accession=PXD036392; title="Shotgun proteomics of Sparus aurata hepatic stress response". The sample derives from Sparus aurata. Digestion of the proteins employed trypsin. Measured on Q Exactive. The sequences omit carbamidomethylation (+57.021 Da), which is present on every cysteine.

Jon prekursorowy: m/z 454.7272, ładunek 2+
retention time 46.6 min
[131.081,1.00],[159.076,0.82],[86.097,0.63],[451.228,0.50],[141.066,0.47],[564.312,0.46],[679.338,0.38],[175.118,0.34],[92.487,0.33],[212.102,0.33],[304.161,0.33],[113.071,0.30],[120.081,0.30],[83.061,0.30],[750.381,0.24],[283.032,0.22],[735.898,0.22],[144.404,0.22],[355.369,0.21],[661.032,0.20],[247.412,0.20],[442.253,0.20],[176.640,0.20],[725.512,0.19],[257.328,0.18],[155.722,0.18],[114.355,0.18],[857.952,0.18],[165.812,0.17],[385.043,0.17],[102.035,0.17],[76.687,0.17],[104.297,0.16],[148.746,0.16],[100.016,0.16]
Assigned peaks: imm. L/I = 86.10; imm. F = 120.08; a2 = 131.08; b2-H2O = 141.07; b2 = 159.08; y1 = 175.12; b3-H2O = 212.10; y2 = 304.16; y3 = 451.23; y4 = 564.31; y5 = 679.34; y6 = 750.38
Peptide call: ASADLFER (0.99)
PTMs: none; Elemental formula: C39H61N11O14; Calculated mass: 907.4399 Da; Bond coverage: 6 of 7; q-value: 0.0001; Organism: Sparus aurata; Observed mass: 907.440 Da; Stretches of unproven order: A1-S2